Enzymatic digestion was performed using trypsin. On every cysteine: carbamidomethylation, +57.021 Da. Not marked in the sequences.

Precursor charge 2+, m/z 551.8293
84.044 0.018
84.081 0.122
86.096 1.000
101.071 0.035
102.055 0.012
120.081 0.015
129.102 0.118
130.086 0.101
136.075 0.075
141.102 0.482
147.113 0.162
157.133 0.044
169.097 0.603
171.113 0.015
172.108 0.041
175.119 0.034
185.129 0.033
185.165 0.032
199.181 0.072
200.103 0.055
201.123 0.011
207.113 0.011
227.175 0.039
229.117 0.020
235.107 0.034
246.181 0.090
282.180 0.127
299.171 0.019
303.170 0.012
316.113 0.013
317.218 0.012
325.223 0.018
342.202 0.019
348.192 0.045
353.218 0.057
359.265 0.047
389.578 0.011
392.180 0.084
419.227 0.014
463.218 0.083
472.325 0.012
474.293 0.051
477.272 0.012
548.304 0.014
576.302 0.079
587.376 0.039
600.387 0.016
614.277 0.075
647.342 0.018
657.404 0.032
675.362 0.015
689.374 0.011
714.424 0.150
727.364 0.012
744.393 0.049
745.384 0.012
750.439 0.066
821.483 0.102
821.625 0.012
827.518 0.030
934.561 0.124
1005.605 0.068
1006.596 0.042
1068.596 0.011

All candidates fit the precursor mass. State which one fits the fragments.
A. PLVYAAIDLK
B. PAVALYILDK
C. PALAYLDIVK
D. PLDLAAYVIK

C. Ion matches (b and y): 2 for A, 4 for B, 13 for C and 4 for D.

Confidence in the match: 99%
Matched peaks: 84.081 imm K-NH3; 86.096 imm L/I; 129.102 y1-H2O; 130.086 y1-NH3; 136.075 imm Y; 141.102 a2; 147.113 y1; 157.133 int(AL-CO); 169.097 b2; 185.129 int(AL); 201.123 int(LD-CO); 207.113 int(AY-CO); 229.117 int(LD); 235.107 int(AY); 246.181 y2; 282.180 b3; 325.223 a4; 342.202 int(LDI); 348.192 int(LAY); 353.218 b4; 359.265 y3; 392.180 int(YLD); 419.227 int(ALAY); 463.218 int(AYLD); 474.293 y4; 587.376 y5; 744.393 b7; 750.439 y6; 821.483 y7; 934.561 y8; 1005.605 y9